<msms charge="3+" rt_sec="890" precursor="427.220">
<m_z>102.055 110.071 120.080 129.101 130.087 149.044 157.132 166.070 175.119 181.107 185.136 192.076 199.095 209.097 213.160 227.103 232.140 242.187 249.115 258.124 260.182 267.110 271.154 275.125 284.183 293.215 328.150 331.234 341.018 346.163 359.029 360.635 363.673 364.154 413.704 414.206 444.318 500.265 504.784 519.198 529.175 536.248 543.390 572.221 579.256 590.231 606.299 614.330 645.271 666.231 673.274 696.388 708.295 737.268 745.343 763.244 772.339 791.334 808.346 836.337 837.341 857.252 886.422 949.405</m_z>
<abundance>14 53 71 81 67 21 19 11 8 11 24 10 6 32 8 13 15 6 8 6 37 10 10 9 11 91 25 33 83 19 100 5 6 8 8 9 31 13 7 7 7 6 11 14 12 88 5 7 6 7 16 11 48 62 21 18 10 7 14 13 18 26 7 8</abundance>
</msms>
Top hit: AHHEDM(ox)VLALK
Estimated probability: 0.99
PTMs: oxidation on M6
Calculated mass: 1278.6391 Da
Matched intensity: 40%
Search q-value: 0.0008
Order not fixed by the main ion series: A1-H3, E4-D5, A9-K11
Marked peaks:
102.06 E immonium
110.07 H immonium
129.10 y1-H2O
130.09 y1-NH3
181.11 a2
242.19 y2-H2O
328.15 b3-H2O
331.23 y3
346.16 b3
444.32 y4
519.20 internal-HHED
529.18 internal-HEDM(ox)
543.39 y5
572.22 b5-H2O
590.23 b5
673.27 b6-CH4SO
737.27 b6
772.34 b7-CH4SO
808.35 a7
836.34 b7

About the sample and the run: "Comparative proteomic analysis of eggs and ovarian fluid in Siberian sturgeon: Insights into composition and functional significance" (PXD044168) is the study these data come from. Biological source: Acipenser baerii. The peptides result from digestion with trypsin. These spectra were measured on Orbitrap Exploris 480.